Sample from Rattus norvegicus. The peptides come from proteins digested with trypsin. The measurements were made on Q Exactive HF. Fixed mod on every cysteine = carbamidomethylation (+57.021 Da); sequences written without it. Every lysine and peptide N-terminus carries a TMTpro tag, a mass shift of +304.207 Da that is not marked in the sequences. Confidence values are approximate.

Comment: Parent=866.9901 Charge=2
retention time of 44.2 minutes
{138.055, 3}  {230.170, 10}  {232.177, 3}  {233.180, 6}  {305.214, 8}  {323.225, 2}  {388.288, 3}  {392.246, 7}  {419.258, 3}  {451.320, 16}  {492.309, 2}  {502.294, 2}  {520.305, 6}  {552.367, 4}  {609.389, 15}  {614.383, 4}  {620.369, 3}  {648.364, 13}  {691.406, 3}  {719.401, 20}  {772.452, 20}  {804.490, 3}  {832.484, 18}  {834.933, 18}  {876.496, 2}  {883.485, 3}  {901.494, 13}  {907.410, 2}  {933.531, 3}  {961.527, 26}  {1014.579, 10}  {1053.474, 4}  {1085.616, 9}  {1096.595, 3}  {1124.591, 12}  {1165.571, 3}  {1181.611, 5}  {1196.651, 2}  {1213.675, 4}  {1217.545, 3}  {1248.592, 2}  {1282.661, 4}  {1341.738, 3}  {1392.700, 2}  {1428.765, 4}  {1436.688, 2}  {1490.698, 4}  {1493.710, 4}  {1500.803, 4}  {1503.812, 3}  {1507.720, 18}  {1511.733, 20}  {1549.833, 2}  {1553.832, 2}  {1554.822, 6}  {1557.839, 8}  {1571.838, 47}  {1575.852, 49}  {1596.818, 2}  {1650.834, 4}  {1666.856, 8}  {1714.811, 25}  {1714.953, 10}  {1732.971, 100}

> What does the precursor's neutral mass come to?
Result 1731.966 Da; calc: (m/z − 1.00728) × 2.

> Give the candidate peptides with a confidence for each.
SQQALEYGTK, probability 0.99

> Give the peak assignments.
{"451.320": "y1", "552.367": "y2", "609.389": "y3", "772.452": "y4", "901.494": "y5", "1014.579": "y6", "1085.616": "y7", "1213.675": "y8", "1341.738": "y9", "392.246": "b1", "520.305": "b2", "648.364": "b3", "719.401": "b4", "832.484": "b5", "961.527": "b6", "1124.591": "b7", "1181.611": "b8", "1282.661": "b9", "883.485": "y5-H2O", "1196.651": "y8-NH3", "502.294": "b2-H2O", "492.309": "a2", "620.369": "a3", "691.406": "a4", "804.490": "a5", "933.531": "a6", "1096.595": "a7", "1732.971": "prec", "305.214": "tag ion"}